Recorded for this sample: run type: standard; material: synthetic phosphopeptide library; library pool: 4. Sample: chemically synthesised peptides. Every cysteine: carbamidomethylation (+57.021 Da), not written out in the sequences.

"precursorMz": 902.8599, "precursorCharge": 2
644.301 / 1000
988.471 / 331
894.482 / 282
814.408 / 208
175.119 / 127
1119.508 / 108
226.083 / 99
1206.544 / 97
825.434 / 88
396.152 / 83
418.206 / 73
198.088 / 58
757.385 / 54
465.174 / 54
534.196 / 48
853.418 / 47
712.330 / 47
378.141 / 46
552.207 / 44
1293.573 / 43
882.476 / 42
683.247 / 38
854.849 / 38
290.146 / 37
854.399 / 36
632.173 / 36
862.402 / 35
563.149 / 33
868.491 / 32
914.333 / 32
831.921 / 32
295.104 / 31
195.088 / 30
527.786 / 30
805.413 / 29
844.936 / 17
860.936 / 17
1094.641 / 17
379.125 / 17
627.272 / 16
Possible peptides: {"[Acetyl]-S[Phospho]NSTSSMSSGLPEQDR": "low", "[Acetyl]-SNST[Phospho]SSMSSGLPEQDR": "very low", "[Acetyl]-SNS[Phospho]TSSMSSGLPEQDR": "very low"}
The fragments leave the site open.
Observed mass: 1803.705 Da
Peak labels (first sequence):
y1: 175.12
b2-H3PO4: 226.08
y2: 290.15
y3: 418.21
y5-NH3: 627.27
y5: 644.30
y6: 757.39
y7: 814.41
y9: 988.47
y10: 1119.51
y11: 1206.54
y12: 1293.57